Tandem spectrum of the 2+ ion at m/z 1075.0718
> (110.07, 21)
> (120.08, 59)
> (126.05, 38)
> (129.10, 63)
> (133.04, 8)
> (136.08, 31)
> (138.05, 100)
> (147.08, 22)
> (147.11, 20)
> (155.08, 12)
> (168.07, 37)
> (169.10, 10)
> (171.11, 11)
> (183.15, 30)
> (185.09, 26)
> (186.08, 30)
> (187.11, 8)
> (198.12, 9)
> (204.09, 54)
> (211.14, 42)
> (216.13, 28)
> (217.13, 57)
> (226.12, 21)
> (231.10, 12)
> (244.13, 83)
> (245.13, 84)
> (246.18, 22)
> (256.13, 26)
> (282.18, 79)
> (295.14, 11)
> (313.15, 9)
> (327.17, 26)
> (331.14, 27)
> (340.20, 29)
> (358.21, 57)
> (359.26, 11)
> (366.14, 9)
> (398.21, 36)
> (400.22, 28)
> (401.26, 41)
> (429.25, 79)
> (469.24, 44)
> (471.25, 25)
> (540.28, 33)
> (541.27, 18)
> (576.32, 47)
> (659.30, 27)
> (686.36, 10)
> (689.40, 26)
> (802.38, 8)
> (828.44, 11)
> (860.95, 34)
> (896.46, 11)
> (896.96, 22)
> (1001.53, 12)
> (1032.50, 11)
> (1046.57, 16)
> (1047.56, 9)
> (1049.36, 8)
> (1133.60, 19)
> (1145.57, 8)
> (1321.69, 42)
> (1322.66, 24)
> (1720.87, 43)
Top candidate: FPLAPSSKSTSGGTAALGC[Carbamidomethyl]LVK 0.99
PTMs: carbamidomethylation on C19; Elemental formula: C94H157N25O30S; Calculated monoisotopic mass: 2148.1249 Da; Intensity explained: 56%; Backbone bonds with an ion: 12 of 21
Peak annotations: immonium F (120.08), y1-H2O (129.10), immonium C(cam) (133.04), y1 (147.11), a2 (217.13), int(TAA-H2O) (226.12), int(TAA) (244.13), b2 (245.13), y2 (246.18), int(APS) (256.13), int(PLA) (282.18), int(LGC[Carbamidomethyl]) (331.14), b3-H2O (340.20), b3 (358.21), y3 (359.26), int(PSSK) (400.22), a4 (401.26), b4 (429.25), y5 (576.32), b15-H2O++ (686.36), y6 (689.40), y18++ (860.95), y19++ (896.46), y19++ 13C (896.96), y21++ (1001.53), y11 (1046.57), y12 (1133.60), y14 (1321.69), y18 (1720.87)

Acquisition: Species sampled: Homo sapiens. The sample: strain: EBV-transformed B-lymphoblastoid cell line; material: cells; medium: RPMI with 10% fetal calf serum; extract: HLA-DQ bound peptides, anti-DQ affinity purification and acid elution; method: nano-LC C18, Q Exactive data-dependent acquisition, positive mode. For these spectra the fragmentation method was HCD.